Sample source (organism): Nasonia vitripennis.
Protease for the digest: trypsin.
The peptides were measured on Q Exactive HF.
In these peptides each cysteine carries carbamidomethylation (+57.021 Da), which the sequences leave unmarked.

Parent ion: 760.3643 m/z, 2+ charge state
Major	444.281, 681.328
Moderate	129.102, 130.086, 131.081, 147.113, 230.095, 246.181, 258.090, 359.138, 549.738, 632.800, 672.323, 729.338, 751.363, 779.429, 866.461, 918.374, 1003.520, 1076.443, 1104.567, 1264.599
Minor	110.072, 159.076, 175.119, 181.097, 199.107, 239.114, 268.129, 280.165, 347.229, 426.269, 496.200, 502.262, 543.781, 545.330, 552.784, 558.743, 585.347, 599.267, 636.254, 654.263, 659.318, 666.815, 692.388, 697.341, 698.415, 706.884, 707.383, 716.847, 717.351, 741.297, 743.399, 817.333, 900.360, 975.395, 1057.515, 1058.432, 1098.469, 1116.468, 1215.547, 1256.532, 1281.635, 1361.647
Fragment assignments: {"imm H": 110.072, "y(1)-H2O": 129.102, "y(1)-NH3": 130.086, "a(2)": 131.081, "y(1)": 147.113, "b(2)": 159.076, "internal TP-H2O": 181.097, "internal TP": 199.107, "internal PC-CO": 230.095, "internal TH": 239.114, "y(2)": 246.181, "internal PC": 258.090, "y(3)": 347.229, "internal PCT": 359.138, "y(4)-H2O": 426.269, "y(4)": 444.281, "y(9)++": 502.262, "y(10)-H2O++": 543.781, "y(5)": 545.330, "y(10)++": 552.784, "y(11)++": 632.800, "b(6)-H2O": 636.254, "b(6)": 654.263, "y(12)-H2O++": 672.323, "y(12)++": 681.328, "y(13)++": 716.847, "y(13)++ M+1": 717.351, "b(7)": 741.297, "precursor-H2O++": 751.363, "y(7)": 779.429, "y(8)": 866.461, "b(9)": 975.395, "y(9)": 1003.520, "b(10)-H2O": 1058.432, "b(10)": 1076.443, "y(10)": 1104.567, "b(12)-H2O": 1256.532, "y(11)": 1264.599, "y(12)": 1361.647}
Possible sequences: {"SAPCTHSSFTPTVK": "99%"}
Precursor mass error: +0.2 ppm
Intensity explained: 81%
Cleavages seen: 12 of 13
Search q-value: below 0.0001
Organism: Nasonia vitripennis
Precursor neutral mass: 1518.714 Da
Order not shown by the fragments: S8-F9